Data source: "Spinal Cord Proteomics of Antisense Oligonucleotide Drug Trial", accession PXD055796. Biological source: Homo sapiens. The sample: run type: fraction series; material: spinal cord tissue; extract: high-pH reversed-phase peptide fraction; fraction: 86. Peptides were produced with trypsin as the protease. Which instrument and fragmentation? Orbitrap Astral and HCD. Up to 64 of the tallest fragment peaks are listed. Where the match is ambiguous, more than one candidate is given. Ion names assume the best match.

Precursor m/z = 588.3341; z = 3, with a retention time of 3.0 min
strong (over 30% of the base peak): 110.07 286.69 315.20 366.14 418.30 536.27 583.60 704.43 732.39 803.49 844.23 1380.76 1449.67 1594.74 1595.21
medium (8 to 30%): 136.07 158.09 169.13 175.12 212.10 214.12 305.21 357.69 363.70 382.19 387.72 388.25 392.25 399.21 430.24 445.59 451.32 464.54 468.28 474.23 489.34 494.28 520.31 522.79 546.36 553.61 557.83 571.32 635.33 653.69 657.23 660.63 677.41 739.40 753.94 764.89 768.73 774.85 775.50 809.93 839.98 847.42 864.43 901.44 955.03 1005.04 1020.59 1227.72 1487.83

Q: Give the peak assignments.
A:
  175.12 y1 +R
  399.21 y3 +SH
  536.27 y4 +H
  635.33 y5 +V
  732.39 y6 +P
  847.42 y7 +D
  418.30 b1 +(+304.21)-I
  489.34 b2 +A
  704.43 b5 +TGG
  803.49 b6 +V
  1227.72 b10
  158.09 y1-NH3
  382.19 y3-NH3
  357.69 y6-H2O++
  775.50 a6
  214.12 internal GGV
  110.07 imm(H)
  305.21 whole tag

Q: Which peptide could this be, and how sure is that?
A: (+304.21)-IATGGVIDPVHSHR
Confidence in the match: 99%
Alternatives: none